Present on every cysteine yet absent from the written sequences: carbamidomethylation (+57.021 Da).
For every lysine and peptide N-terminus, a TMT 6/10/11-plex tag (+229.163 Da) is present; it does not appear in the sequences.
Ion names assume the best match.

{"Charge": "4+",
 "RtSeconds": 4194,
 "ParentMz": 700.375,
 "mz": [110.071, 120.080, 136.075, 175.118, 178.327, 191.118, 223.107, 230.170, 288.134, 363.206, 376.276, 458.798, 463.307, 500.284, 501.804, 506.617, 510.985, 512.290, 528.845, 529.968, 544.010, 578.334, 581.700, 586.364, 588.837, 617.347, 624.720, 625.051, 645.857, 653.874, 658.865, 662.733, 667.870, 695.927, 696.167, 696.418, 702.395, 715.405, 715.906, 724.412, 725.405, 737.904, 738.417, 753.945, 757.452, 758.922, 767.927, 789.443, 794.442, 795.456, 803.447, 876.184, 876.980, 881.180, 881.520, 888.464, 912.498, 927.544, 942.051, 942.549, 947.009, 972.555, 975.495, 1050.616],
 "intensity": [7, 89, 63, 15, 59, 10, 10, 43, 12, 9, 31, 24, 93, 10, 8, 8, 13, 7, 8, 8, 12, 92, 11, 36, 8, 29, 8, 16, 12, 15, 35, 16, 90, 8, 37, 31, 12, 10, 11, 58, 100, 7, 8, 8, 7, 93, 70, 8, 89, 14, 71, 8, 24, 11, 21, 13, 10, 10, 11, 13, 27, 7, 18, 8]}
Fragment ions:
- 376.28: y1
- 463.31: y2
- 578.33: y3
- 725.41: y4
- 363.21: y4++
- 888.46: y5
- 975.50: y6
- 501.80: b5++
- 588.84: b7++
- 617.35: b8++
- 667.87: b9++
- 724.41: b10++
- 767.93: b11++
- 803.45: b12++
- 876.98: b13++
- 912.50: b14++
- 658.87: b9-H2O++
- 715.41: b10-H2O++
- 758.92: b11-H2O++
- 794.44: b12-H2O++
- 947.01: b15-H2O++
- 120.08: imm(F)
- 136.08: imm(Y)
- 230.17: whole tag
- 715.91: b10-H2O++ isotope
Interpretation: KGEQTSSGTLSAFASYFN[Deamidated]SK
Certainty: 99%
Share of listed intensity explained: 68%
Cleavages seen: 14 of 19
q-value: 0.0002
Protein: Disabled homolog 2 (DAB2, P98082)
Position in protein: 670-689
Species: Homo sapiens
Order not shown by the fragments: K1-T5

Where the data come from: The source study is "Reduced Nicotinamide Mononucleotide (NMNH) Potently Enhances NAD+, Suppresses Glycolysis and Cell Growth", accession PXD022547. organism=Homo sapiens. The proteins had been digested by trypsin. The mass spectrometer used was Orbitrap Fusion Lumos, with HCD as the fragmentation method.